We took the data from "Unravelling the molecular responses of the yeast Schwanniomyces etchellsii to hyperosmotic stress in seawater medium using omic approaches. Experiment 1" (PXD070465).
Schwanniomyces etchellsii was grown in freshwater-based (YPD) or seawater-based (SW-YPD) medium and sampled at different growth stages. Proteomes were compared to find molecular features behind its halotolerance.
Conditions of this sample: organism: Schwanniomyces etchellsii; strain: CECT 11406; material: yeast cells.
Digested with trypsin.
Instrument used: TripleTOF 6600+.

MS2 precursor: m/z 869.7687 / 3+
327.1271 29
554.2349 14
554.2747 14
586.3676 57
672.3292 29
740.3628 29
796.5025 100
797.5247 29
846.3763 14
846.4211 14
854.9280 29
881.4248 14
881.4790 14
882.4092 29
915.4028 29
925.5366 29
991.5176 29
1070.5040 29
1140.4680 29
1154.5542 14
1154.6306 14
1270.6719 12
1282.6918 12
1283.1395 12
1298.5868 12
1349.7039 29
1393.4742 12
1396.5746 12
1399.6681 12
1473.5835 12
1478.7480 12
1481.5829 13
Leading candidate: LSEENVGGLPNDIDDNEPLGVVVGR, strong
Modifications: none
Theoretical neutral mass: 2606.2824 Da
Intensity explained: 51%
Labelled peaks: 586.37 (y6), 796.50 (y8), 925.54 (y9), 1154.63 (y11), 854.93 (y16²⁺), 672.33 (b6), 740.36 (y14-H2O²⁺), 846.42 (y16-NH3²⁺), 881.42 (b9-H2O), 882.41 (b9-NH3), 327.13 (int PND)